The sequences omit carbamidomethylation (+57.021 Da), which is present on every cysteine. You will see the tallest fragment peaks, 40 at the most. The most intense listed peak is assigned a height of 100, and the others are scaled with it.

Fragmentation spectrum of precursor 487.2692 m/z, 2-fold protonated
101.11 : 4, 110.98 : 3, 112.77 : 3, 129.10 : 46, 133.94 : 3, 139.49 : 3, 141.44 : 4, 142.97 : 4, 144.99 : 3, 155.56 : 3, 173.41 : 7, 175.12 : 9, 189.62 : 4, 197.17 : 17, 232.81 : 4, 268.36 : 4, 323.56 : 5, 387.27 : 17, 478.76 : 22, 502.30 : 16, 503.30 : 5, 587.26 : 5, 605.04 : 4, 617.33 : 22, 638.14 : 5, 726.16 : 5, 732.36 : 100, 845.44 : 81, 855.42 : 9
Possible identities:
- KIDDDLVR (99%)
Modified residues: none | Molecular formula: C41H72N12O15 | Calculated mass: 972.5240 Da | Mass error: -0.2 ppm | Matched intensity: 66% | Backbone bonds with an ion: 6 of 7 | Protein match: ATP-dependent Clp protease ATP-binding subunit ClpC1 (clpC1, A0A0D8FUM5) | Protein positions: 435-442 | Protein's organism: Ferrimicrobium acidiphilum | Stretches of unproven order: L6-V7
Annotated peaks:
175.12: y1 +R
387.27: y3 +LV
502.30: y4 +D
617.33: y5 +D
732.36: y6 +D
845.44: y7 +I
587.26: b5
101.11: a1
478.76: p-NH3++

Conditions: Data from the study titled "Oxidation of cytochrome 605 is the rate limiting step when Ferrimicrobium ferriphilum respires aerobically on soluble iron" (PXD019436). Sample: Ferrimicrobium acidiphilum DSM 19497. Conditions of this sample: strain: DSM 19497; material: cells. Proteolysis: trypsin. Setup: Orbitrap Fusion, HCD.